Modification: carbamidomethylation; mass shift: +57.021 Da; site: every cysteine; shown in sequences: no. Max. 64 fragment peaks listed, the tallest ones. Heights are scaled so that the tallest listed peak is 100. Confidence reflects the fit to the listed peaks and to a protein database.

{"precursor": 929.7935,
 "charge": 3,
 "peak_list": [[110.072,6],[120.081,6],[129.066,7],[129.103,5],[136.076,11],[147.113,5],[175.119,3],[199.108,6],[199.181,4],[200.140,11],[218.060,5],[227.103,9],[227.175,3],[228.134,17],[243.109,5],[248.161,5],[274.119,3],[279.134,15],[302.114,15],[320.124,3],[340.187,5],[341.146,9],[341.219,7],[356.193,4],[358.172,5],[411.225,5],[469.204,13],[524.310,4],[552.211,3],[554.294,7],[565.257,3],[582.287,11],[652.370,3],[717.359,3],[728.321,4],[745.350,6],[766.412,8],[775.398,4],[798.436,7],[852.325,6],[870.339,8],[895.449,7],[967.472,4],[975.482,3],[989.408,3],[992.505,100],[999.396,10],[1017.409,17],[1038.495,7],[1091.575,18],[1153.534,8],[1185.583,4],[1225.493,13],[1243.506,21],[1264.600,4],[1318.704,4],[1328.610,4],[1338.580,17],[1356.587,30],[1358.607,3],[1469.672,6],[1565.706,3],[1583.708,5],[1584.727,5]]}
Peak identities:
ion	m/z
y(8)	992.505
b(10)	1356.587
b(9)	1243.506
y(9)	1091.575
IN internal	228.134
b(10)-H2O	1338.580
b(7)	1017.409
b(2)-H2O	302.114
PENQ internal	469.204
b(9)-H2O	1225.493
Imm-Y	136.076
PENQL internal	582.287
IN-CO internal	200.140
b(7)-H2O	999.396
PE internal	227.103
PEN internal	341.146
y(6)	766.412
b(6)	870.339
LIN internal	341.219
y(7)	895.449
b(11)	1469.672
Imm-H	110.072
Imm-F	120.081
b(6)-H2O	852.325
PENQLY internal	745.350
PE-CO internal	199.108
y(1)	147.113
b(12)	1583.708
NQ internal	243.109
y(2)	248.161
PEL internal	340.187
y(1)-H2O	129.103
y(3)	411.225
y(4)	524.310
y(11)	1318.704
LI-CO internal	199.181
NQL internal	356.193
y(8)-NH3	975.482
b(2)	320.124
LI internal	227.175
b(4)-H2O	552.211
b(12)-H2O	1565.706
y(5)	652.370
Best candidate: EW[Trp->Kynurenin]YSYHFPELINIVPENQLYTK
Confidence in the match: 0.90
PTMs: oxidation to kynurenine on W2; Chemical formula: C132H187N29O38; Calculated mass: 2786.3592 Da; Error: -0.2 ppm; Matched intensity: 81%; Backbone bonds with an ion: 16 of 21; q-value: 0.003; Neutral mass: 2786.359 Da; Stretches of unproven order: E1-W2, Y3-H6, P8-E9

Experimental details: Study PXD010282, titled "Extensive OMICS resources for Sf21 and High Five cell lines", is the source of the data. Species in the dataset: Spodoptera frugiperda and Trichoplusia ni. Sample details: strain: Sf21; material: cells; extract: tryptic peptides, high pH reversed-phase prefractionated; method: MaxQuant Andromeda peak list, HCD FTMS. The peptides result from digestion with trypsin. The peak lists were processed by MaxQuant, which moves fragments of known charge to their 1+ m/z.